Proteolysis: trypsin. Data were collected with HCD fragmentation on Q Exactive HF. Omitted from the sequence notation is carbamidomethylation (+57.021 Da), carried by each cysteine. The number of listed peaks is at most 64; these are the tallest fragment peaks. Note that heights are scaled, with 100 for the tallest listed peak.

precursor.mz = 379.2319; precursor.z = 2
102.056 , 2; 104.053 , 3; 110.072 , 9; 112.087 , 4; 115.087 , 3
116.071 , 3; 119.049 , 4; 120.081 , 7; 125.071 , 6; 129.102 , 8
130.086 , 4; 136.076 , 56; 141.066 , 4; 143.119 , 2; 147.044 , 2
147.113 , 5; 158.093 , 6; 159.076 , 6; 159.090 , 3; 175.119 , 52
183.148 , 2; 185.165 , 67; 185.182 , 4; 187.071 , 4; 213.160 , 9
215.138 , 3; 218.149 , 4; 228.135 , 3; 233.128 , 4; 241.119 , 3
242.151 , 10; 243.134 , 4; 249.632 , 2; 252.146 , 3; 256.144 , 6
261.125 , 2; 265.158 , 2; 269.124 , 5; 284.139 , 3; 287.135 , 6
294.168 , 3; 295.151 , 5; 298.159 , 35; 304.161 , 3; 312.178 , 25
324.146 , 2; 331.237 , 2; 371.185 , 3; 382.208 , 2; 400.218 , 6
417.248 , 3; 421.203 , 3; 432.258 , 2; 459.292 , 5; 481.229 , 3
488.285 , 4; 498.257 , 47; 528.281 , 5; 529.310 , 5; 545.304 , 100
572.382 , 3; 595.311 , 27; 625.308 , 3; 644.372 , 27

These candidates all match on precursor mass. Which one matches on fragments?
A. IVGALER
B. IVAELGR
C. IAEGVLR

(A)
Ion types: b and y; matched: 7 for A, 4 for B and 3 for C.

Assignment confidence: confident, 99%
Annotated peaks:
545.304,y5
185.165,a2
175.119,y1
644.372,y6
242.151,internal GAL
213.160,b2
287.135,y2-17
158.093,y1-17
400.218,y3-17
528.281,y5-17
112.087,immonium R-17
243.134,internal LE
488.285,y4
417.248,y3
228.135,internal VGA
304.161,y2
215.138,internal LE-28
102.056,immonium E